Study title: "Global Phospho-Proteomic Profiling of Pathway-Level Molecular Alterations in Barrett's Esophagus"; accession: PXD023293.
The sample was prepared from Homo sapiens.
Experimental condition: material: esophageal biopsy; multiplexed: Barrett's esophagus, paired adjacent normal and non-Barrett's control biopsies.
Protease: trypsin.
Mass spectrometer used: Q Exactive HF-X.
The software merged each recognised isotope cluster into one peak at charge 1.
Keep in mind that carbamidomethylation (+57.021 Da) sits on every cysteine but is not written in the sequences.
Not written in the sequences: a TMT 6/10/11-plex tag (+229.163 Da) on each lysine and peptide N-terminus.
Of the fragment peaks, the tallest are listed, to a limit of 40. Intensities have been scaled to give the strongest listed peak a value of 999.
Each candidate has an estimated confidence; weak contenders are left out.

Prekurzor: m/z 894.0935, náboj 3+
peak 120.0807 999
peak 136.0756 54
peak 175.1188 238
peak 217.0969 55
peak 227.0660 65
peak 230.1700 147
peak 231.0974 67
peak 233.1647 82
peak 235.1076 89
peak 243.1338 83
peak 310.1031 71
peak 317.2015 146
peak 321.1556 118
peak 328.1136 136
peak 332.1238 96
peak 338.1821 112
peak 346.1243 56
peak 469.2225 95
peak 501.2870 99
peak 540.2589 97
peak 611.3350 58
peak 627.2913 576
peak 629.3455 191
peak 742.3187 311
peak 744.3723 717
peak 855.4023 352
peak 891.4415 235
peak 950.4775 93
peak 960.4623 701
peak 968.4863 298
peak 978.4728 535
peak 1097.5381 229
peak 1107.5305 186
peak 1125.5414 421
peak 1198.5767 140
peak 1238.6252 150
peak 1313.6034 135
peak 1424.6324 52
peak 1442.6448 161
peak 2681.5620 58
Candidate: SPSQDFSFIEDTEILDSAMYR, probability 99%
Theoretical neutral mass: 2679.2577 Da
Precursor error: +0.4 ppm
Matched intensity: 96%
Backbone bonds with an ion: 19 of 20
Taxon: Homo sapiens
Residues the ladder does not order: P2-S3
Peak identities:
- y_1, 175.1188
- y_2, 338.1821
- y_3, 469.2225
- y_4, 540.2589
- y_5, 627.2913
- y_6, 742.3187
- y_7, 855.4023
- y_8, 968.4863
- y_9, 1097.5381
- y_10, 1198.5767
- y_11, 1313.6034
- y_12, 1442.6448
- b_1, 317.2015
- b_3, 501.2870
- b_4, 629.3455
- b_5, 744.3723
- b_6, 891.4415
- b_7, 978.4728
- b_8, 1125.5414
- b_9, 1238.6252
- y_2-NH3, 321.1556
- y_8-H2O, 950.4775
- y_12-H2O, 1424.6324
- b_4-H2O, 611.3350
- b_7-H2O, 960.4623
- b_8-H2O, 1107.5305
- FS-H2O internal, 217.0969
- TE internal, 231.0974
- FS internal, 235.1076
- IE internal, 243.1338
- EDT-H2O internal, 328.1136
- EDT internal, 346.1243
- imm. F, 120.0807
- imm. Y, 136.0756
- intact tag, 230.1700